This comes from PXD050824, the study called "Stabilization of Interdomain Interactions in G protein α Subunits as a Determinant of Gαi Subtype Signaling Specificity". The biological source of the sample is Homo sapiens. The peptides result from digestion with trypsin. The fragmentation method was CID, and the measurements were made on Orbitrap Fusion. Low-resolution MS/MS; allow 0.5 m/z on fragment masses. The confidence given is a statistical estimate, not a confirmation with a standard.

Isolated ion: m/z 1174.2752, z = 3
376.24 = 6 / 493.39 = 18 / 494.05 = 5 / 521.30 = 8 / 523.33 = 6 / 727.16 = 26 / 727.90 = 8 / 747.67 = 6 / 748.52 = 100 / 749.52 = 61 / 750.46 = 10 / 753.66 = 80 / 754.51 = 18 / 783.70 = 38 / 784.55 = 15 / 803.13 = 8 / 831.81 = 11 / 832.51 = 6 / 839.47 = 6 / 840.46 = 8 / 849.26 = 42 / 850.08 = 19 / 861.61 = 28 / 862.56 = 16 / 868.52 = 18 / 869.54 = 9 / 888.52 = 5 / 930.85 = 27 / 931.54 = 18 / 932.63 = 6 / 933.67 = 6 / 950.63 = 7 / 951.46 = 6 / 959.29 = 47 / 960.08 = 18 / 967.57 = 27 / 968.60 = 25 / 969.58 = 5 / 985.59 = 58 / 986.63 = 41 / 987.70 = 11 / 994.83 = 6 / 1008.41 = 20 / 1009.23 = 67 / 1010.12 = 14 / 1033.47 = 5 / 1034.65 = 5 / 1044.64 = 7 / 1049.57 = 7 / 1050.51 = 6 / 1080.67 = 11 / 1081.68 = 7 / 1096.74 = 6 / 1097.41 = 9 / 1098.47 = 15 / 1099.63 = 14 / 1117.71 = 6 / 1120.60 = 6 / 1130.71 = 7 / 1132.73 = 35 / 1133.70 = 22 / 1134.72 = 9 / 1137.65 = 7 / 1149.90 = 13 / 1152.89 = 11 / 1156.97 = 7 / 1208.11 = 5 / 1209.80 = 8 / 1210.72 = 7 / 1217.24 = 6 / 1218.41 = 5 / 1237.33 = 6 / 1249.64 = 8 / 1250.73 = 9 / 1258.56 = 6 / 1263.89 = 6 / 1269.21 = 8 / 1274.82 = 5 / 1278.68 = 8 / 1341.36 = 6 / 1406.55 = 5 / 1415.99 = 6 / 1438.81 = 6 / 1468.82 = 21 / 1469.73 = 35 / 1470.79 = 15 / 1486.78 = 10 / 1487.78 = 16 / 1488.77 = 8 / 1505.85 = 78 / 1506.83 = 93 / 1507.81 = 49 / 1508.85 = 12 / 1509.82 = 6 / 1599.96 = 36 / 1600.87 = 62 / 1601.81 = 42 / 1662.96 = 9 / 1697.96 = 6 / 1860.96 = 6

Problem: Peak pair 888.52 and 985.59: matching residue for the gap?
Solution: Observed difference: 97.07. Matching residue: proline (P). Residue mass: 97.05.

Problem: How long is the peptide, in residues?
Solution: The peptide has 27 residues.

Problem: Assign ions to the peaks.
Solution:
- 376.24: y1 +K(+229.16)
- 888.52: y6
- 985.59: y7 +P
- 493.39: y7++
- 1132.73: y8 +F
- 1505.85: y11 +PFE
- 753.66: y11++
- 803.13: y12++ +V
- 831.81: y13++ +G
- 1156.97: y18++
- 868.52: b6
- 967.57: b7 +V
- 1080.67: b8 +L
- 1209.80: b9 +E
- 727.16: b11++ +NE
- 783.70: b12++ +L
- 849.26: b13++ +M
- 930.85: b14++ +Y
- 959.29: b15++ +G
- 1008.41: b16++ +V
- 1130.71: b18++ +PF
- 1487.78: y11-H2O
- 869.54: b6 isotope
- 986.63: y7 isotope
- 1081.68: b8 isotope
- 1133.70: y8 isotope
- 1210.72: b9 isotope
- 1488.77: y11-H2O isotope

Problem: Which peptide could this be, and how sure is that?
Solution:
  (+229.16)-DNNPVVVLENELMYGVPFEFPPEAQSK(+229.16): 0.99

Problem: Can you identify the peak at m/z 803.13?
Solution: m/z 803.13 = y12++; the last 12 residues (VPFEFPPEAQSK), charge 2+.

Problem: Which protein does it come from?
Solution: Pyruvate dehydrogenase E1 component subunit beta, mitochondrial (PDHB, P11177), residues 193 to 219.

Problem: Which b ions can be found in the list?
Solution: b6, b7, b8, b9, b11, b12, b13, b14, b15, b16 and b18.